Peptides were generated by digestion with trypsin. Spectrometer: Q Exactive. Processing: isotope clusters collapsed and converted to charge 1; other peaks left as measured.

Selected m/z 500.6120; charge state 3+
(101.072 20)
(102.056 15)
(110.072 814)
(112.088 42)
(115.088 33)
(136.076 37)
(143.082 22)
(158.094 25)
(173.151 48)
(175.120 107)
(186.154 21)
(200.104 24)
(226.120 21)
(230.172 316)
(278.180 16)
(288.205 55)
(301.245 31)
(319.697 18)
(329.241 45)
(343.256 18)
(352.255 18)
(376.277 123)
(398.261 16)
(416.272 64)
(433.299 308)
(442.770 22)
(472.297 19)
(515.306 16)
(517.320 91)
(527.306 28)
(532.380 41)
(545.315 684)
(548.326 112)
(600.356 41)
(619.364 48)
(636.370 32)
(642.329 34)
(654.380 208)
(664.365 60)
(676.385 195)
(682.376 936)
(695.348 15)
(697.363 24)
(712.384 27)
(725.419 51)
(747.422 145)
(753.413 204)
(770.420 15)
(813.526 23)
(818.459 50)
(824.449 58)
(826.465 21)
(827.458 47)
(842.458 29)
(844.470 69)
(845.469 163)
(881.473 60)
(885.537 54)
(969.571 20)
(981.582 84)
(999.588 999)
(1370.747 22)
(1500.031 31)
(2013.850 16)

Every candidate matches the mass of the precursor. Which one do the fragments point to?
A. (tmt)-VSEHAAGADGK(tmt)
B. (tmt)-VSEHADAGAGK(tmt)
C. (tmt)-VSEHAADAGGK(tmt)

Answer: A
Matched ions (b and y): 14 for A, 9 for B and 11 for C.

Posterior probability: 99%
Annotated peaks:
| m/z | ion |
|---|---|
| 102.056 | imm E |
| 110.072 | imm H |
| 115.088 | internal AA-CO |
| 143.082 | internal AA |
| 200.104 | internal AAG |
| 230.172 | cleaved tag |
| 301.245 | a1 |
| 329.241 | b1 |
| 376.277 | y1 |
| 398.261 | b2-H2O |
| 416.272 | b2 |
| 433.299 | y2 |
| 517.320 | a3 |
| 527.306 | b3-H2O |
| 545.315 | b3 |
| 548.326 | y3 |
| 619.364 | y4 |
| 654.380 | a4 |
| 664.365 | b4-H2O |
| 676.385 | y5 |
| 682.376 | b4 |
| 725.419 | a5 |
| 747.422 | y6 |
| 753.413 | b5 |
| 818.459 | y7 |
| 824.449 | b6 |
| 881.473 | b7 |